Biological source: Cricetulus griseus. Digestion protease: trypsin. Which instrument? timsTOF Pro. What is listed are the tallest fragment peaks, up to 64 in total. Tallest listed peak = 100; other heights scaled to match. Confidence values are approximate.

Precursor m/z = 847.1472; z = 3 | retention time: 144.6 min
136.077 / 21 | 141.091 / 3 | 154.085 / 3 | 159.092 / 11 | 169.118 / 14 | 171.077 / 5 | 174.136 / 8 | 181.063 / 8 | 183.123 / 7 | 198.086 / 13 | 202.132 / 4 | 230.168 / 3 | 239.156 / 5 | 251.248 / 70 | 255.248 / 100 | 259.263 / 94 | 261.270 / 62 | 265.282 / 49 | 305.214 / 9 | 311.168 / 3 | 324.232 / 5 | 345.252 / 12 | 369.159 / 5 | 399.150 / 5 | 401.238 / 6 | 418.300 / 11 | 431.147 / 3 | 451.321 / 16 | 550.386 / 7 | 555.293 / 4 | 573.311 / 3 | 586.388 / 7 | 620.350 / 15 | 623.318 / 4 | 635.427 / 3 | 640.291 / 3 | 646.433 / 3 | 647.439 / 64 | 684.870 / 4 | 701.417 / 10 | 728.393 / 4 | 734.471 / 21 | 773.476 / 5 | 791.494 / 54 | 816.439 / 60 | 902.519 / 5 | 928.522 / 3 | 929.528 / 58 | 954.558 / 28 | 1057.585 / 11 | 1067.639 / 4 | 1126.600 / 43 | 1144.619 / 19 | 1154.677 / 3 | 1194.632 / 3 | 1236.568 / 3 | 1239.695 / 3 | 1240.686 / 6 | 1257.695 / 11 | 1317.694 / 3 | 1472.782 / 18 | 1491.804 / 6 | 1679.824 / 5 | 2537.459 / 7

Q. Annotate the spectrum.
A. y_1 +K(tmtpro) 451.321, y_2 +V 550.386, y_3 +P 647.439, y_4 +S 734.471, y_5 +G 791.494, y_6 +Y 954.558, y_7 +L 1067.639, y_8 +S 1154.677, b_1 +(tmtpro)-L 418.300, b_3 +PA 586.388, b_4 +D 701.417, b_5 +D 816.439, b_6 +I 929.528, b_7 +Q 1057.585, b_8 +S 1144.619, b_9 +I 1257.695, b_11 +QS 1472.782, y_5-H2O 773.476, b_8-H2O 1126.600, b_9-H2O 1239.695, b_9-NH3 1240.686, int(PADD) 399.150, int(PADDIQ) 640.291, immonium Y 136.077, whole tag 305.214

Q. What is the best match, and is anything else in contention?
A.
  (tmtpro)-LPADDIQSIQSLYGSPVK(tmtpro) | 99%

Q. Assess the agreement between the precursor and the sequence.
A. The calculated m/z equals 847.1470; accordingly, the error equals +0.3 ppm.